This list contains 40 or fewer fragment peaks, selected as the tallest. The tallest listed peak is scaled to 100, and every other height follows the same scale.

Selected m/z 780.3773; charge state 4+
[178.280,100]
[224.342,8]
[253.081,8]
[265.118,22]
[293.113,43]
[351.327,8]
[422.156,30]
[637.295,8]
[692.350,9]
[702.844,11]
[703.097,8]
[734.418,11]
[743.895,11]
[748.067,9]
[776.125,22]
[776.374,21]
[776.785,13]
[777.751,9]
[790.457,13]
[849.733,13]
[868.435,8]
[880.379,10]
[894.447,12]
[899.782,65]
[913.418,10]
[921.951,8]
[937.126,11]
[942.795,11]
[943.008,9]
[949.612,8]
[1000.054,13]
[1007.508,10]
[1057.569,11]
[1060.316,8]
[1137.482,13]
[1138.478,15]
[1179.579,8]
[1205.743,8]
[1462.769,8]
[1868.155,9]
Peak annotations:
265.118 → a2+
293.113 → b2+
422.156 → b3+
692.350 → y6+
743.895 → y14++
748.067 → y20+++
776.125 → precursor-NH3++++
776.374 → precursor-NH3++++ iso1
899.782 → y24+++
942.795 → y25+++
943.008 → y17++
Interpretation: YEEPDNEEDLEIRPPVVTIMGHVDHGK [60%] / anything else [40%]

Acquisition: The analysed material came from Bacillus subtilis subsp. subtilis str. 168. The sample: strain: 168; material: cells, soluble proteome; treatment: in-cell crosslinking with DSSO; extract: crosslinked peptides enriched by cation exchange and size exclusion chromatography. Proteins were subjected to digestion with trypsin. Tandem mass spectra were obtained on Orbitrap Fusion Lumos.